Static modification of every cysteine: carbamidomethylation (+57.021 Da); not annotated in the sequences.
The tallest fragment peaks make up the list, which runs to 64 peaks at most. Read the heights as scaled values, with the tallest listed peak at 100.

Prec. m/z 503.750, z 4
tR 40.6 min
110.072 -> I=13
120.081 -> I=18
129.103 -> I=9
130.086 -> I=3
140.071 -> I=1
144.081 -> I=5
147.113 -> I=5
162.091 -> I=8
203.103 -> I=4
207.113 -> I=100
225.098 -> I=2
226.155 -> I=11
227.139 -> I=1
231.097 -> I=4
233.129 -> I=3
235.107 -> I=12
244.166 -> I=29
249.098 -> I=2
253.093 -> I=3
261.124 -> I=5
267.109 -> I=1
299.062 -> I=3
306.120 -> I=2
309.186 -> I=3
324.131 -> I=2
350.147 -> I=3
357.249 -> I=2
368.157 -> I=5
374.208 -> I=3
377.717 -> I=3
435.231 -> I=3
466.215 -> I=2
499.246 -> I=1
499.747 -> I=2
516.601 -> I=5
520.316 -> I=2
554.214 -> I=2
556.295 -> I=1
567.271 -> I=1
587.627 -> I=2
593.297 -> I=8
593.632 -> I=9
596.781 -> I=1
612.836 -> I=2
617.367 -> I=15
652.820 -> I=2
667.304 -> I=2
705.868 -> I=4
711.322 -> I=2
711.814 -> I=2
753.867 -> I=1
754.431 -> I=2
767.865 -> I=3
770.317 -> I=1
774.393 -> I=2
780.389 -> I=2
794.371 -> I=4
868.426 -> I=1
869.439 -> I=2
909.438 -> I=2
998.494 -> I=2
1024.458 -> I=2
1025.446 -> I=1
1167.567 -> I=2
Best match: SFTEHGELLEDHPYIPK
Estimated probability: 99%
Chemical formula: C92H134N22O29 | Species: Homo sapiens | Measured neutral mass: 2010.971 Da
Ion assignments: immonium H (110.072), immonium F (120.081), y1-H2O (129.103), y1-NH3 (130.086), y1 (147.113), internal TE-CO (203.103), a2 (207.113), internal DH-CO (225.098), y2-H2O (226.155), y2-NH3 (227.139), internal TE (231.097), internal PY-CO (233.129), b2 (235.107), y2 (244.166), internal EH-H2O (249.098), internal DH (253.093), internal PY (261.124), internal EH (267.109), internal EHG-H2O (306.120), y5(2+) (309.186), internal EHG (324.131), internal DHP (350.147), y3 (357.249), internal TEH (368.157), internal PYI (374.208), y6(2+) (377.717), y7(2+) (435.231), prec-H2O(4+) (499.246), y8(2+) (499.747), y13(3+) (516.601), y4 (520.316), y9(2+) (556.295), y15(3+) (593.297), y15(3+) 13C (593.632), y10(2+) (612.836), y5 (617.367), y12(2+) (705.868), y6 (754.431), b7-H2O (770.317), y13(2+) (774.393), y8 (998.494)

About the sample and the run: The sample was taken from Homo sapiens. Frag. method: HCD.